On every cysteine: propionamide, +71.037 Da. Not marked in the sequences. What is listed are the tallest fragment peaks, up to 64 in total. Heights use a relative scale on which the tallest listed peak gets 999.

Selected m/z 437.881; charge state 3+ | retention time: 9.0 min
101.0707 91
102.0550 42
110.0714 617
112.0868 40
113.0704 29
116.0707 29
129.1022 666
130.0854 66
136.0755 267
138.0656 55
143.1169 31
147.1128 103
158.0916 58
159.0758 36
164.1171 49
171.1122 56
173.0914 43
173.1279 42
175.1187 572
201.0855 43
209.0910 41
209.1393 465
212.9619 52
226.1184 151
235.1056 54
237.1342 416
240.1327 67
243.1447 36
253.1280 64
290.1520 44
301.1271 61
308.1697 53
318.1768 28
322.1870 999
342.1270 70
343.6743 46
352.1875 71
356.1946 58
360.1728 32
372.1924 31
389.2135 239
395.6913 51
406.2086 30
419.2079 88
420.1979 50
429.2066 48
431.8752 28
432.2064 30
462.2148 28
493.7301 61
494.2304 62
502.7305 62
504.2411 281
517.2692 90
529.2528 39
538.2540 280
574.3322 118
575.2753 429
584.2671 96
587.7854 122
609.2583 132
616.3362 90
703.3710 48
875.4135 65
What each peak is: 175.12 is y1, 389.21 is y3, 504.24 is y4, 575.28 is y5, 703.37 is y6, 352.19 is y6^2, 875.41 is y8, 502.73 is y9^2, 538.25 is y10^2, 587.79 is y11^2, 237.13 is b2, 308.17 is b3, 494.23 is b5, 609.26 is b6, 462.21 is b9^2, 158.09 is y1-NH3, 372.19 is y3-NH3, 343.67 is y6-NH3^2, 429.21 is y8-H2O^2, 493.73 is y9-H2O^2, 529.25 is y10-H2O^2, 419.21 is b4-H2O, 360.17 is b7-H2O^2, 395.69 is b8-H2O^2, 209.14 is a2, 431.88 is precursor-H2O^3, 432.21 is precursor-NH3^3, 143.12 is int(VA-CO), 171.11 is int(VA), 173.09 is int(AE-CO), 201.09 is int(AE), 102.06 is immonium E, 110.07 is immonium H, 112.09 is immonium R-NH3
Putative peptide: HVAEGDKADVDR, probability 0.99
Modifications: none; Elemental formula: C53H86N18O21; Monoisotopic mass: 1310.6215 Da; Organism: Bos taurus; Precursor neutral mass: 1310.621 Da

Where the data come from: Organism: Bos taurus. Experimental condition: strain: German Holstein; material: kidney cortex and medulla; medium: total mixed ration, 15% crude protein. Protease: trypsin. Measurements were performed with Q Exactive HF as the instrument.